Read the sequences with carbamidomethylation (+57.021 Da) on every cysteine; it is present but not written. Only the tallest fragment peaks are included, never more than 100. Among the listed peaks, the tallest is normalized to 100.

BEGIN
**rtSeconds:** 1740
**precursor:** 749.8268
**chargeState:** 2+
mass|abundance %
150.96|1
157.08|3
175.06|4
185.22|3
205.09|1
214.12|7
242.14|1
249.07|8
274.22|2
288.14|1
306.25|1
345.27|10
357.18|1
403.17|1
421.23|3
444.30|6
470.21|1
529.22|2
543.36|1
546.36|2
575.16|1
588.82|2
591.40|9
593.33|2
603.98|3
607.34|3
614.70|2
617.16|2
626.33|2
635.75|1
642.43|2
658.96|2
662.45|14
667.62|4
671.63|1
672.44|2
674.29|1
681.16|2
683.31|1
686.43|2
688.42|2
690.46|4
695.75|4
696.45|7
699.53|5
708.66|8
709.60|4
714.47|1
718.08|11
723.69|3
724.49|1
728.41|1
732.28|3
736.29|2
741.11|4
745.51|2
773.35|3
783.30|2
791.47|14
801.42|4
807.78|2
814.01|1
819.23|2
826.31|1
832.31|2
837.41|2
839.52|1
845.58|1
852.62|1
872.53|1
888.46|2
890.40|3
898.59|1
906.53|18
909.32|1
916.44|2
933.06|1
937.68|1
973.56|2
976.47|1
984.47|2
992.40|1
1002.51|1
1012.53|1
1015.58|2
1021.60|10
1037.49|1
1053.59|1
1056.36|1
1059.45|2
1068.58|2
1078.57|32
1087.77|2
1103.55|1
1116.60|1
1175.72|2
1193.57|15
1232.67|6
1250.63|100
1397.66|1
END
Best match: TM(+15.99)GDGDDEAFVAVR
Probability: 0.99
Elemental formula: C61H95N17O25S
Precursor mass error: -1.0 ppm
Order not fixed by the main ion series: none
Annotated peaks: y1-H2O 157.08 | y1 175.06 | b2 249.07 | y2 274.22 | y3 345.27 | b4 421.23 | y4 444.30 | y5 591.40 | b6 593.33 | y6 662.45 | y13(2+) 699.53 | y7 791.47 | b8 837.41 | b9-H2O 890.40 | y8 906.53 | y9 1021.60 | y10 1078.57 | y11 1193.57 | y12-H2O 1232.67 | y12 1250.63

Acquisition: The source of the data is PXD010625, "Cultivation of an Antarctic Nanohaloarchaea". Conditions of this sample: run type: fraction series; organism: Candidatus Nanohaloarchaeum antarcticus with Halorubrum lacusprofundi (enrichment co-culture); material: cells (whole cell protein extract); extract: SDS-PAGE gel slice, in-gel trypsin digest; fraction: gel slice 95-175 kDa. The proteins had been digested by trypsin. The instrument in this experiment was Orbitrap Fusion Lumos. Low-resolution MS/MS; allow 0.5 m/z on fragment masses.